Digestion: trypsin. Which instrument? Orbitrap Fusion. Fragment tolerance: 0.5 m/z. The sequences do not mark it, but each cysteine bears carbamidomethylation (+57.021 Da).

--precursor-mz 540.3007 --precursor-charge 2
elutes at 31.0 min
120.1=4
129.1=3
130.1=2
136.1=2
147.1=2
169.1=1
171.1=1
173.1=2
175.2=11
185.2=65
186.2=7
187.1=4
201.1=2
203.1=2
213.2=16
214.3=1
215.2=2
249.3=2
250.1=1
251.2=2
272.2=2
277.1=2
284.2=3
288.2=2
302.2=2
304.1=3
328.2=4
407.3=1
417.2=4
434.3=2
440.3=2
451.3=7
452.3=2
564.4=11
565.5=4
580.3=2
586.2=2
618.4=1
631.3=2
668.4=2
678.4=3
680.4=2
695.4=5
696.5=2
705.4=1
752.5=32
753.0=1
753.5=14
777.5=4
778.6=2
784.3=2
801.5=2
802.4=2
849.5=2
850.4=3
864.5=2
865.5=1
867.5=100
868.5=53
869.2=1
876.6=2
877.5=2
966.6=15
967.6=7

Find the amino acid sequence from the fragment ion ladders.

The 2+ precursor ion, m/z 540.3007, has neutral mass 1078.587 Da.

y ladder (C-terminus first), start = water + proton (19.018):
y1 175.2: +156.2 = R
y2 288.2: +113.0 = L/I
y3 451.3: +163.1 = Y
y4 564.4: +113.1 = L/I
y5 695.4: +131.0 = M
y6 752.5: +57.1 = G
y7 867.5: +115.0 = D
y8 966.6: +99.1 = V
Final y -> MH+: 113.0 = L/I

b series, reading in from the N-terminus, initial value a proton (1.007):
b2 213.2: +212.2 = a gap that fits D + P, or L/I + V (order open)
b3 328.2: +115.0 = D

Spectrum assigned to LVDGMLYIR (calc. 1078.585 Da). The masses do not tell L from I, so that choice is not read from the ladders.

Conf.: 0.99
Peak labels:
imm(Y)	136.1
y1+	175.2
a2+	185.2
b2+	213.2
y2+	288.2
b3+	328.2
y3+	451.3
y3+ iso1	452.3
y4+	564.4
y4+ iso1	565.5
y5-NH3+	678.4
y5+	695.4
y5+ iso1	696.5
y6+	752.5
y7-H2O+	849.5
y7-NH3+	850.4
y7+	867.5
y7+ iso1	868.5
a8+	877.5
y8+	966.6
y8+ iso1	967.6